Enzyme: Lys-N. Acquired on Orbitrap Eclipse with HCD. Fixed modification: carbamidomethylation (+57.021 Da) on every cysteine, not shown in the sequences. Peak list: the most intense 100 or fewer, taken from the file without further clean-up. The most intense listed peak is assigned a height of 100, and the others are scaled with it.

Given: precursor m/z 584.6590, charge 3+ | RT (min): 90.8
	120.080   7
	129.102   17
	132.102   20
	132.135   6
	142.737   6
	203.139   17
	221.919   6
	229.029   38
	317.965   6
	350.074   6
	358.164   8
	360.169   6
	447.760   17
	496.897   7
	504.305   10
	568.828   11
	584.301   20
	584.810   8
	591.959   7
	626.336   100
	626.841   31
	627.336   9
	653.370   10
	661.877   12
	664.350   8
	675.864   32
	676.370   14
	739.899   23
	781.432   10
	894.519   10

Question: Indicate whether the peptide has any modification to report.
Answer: None.

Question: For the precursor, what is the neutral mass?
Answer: It is 1750.955 Da, since (m/z − 1.00728) × 3 gives that value.

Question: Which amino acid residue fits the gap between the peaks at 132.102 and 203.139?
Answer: Delta = 71.037; match: alanine (A) (residue mass 71.037).

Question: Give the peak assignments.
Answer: 132.102 = y1 +L, 203.139 = y2 +A, 653.370 = b6, 781.432 = b7 +Q, 894.519 = b8 +L, 447.760 = b8²⁺, 504.305 = b9²⁺ +L, 568.828 = b10²⁺ +E, 626.336 = b11²⁺ +D, 675.864 = b12²⁺ +V, 739.899 = b13²⁺ +Q, 358.164 = internal LED, 626.841 = b11²⁺+i, 676.370 = b12²⁺+i

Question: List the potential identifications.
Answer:
  KRPEAAQLLEDVQAAL, 99%

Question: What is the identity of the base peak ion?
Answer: Peak at m/z 626.336, assigned b11²⁺: the first 11 residues (KRPEAAQLLED), charge 2+.

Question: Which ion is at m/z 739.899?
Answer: Ion b13²⁺ is the peak at m/z 739.899: the first 13 residues (KRPEAAQLLEDVQ), charge 2+.

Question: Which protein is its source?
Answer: Cysteine--tRNA ligase, cytoplasmic (CARS1, P49589), residues 118 to 133.

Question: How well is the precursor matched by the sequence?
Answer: The calculated m/z equals 584.6599; accordingly, the error equals -1.5 ppm.